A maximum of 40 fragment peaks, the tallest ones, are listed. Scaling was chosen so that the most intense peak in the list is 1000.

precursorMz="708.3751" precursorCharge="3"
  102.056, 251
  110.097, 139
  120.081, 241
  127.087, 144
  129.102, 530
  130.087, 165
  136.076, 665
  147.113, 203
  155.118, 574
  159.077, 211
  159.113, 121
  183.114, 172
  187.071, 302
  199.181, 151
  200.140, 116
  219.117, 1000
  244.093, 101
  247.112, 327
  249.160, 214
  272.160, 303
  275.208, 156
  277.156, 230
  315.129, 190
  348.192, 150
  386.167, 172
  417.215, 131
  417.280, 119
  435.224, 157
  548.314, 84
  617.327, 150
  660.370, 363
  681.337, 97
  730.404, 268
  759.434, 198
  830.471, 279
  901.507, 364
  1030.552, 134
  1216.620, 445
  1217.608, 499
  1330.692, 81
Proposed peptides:
1) M(+15.99)VSALYLIGEEAAVNEAAKK (99%)
PTMs: oxidation on M1
Mass error: +2.6 ppm
Matched intensity: 76%
Cleavages seen: 11 of 19
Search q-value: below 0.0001
Source protein: Phosphate acetyltransferase (pta, A0A0B7GS72)
Residues: 40-59
Interpreted peaks:
147.11 → y1
275.21 → y2
417.28 → y4
660.37 → y6
759.43 → y7
830.47 → y8
901.51 → y9
1030.55 → y10
1216.62 → y12
247.11 → b2
681.34 → b6
129.10 → y1-H2O
130.09 → y1-NH3
183.11 → b2-CH4SO
617.33 → b6-CH4SO
219.12 → a2
159.08 → SA internal
187.07 → GE internal
200.14 → AK internal
244.09 → NE internal
249.16 → LY-CO internal
272.16 → SAL internal
277.16 → LY internal
315.13 → NEA internal
348.19 → ALY internal
386.17 → NEAA internal
435.22 → SALY internal
102.06 → E immonium
136.08 → Y immonium

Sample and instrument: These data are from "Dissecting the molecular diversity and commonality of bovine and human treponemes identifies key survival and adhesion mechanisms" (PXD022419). Recorded for this sample: material: cell pellet. Protein digestion was performed with trypsin. The spectra were recorded on Q Exactive.